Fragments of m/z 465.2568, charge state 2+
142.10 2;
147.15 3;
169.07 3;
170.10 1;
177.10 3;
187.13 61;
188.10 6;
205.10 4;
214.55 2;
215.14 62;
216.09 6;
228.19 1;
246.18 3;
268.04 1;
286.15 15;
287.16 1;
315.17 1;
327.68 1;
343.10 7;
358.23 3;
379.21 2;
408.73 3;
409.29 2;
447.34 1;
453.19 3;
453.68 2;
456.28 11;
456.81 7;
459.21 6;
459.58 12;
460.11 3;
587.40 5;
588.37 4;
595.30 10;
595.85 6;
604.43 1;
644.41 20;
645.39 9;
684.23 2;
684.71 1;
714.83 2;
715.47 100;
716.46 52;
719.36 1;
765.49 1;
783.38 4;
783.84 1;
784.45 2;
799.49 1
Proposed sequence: DVAGPMLVK
Confidence: almost certain, 99%
Mods: none | Mass error: -6.6 ppm | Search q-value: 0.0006 | Source protein: DJ-1/PfpI domain-containing protein (AB1Y20_013795, A0AB34IGT6) | Organism: Prymnesium parvum
Fragment matches:
| m/z | ion |
|---|---|
| 147.15 | y1 |
| 187.13 | a2 |
| 215.14 | b2 |
| 246.18 | y2 |
| 286.15 | b3 |
| 343.10 | b4 |
| 358.23 | y7++ |
| 456.28 | p-H2O++ |
| 587.40 | y5 |
| 644.41 | y6 |
| 645.39 | y6 M+1 |
| 715.47 | y7 |
| 716.46 | y7 M+1 |
| 783.38 | b8 |

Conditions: The sample under study is from Prymnesium parvum. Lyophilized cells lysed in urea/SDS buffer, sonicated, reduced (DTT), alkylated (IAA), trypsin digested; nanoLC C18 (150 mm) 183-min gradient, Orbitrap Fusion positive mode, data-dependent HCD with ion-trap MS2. Conditions of this sample: strain: 12B1; material: lyophilized cell pellet; extract: tryptic peptides (urea/SDS lysate). Cleavage enzyme: trypsin. Data were collected with CID fragmentation on Orbitrap Fusion. Fragment masses are of low resolution, good to about 0.5 m/z.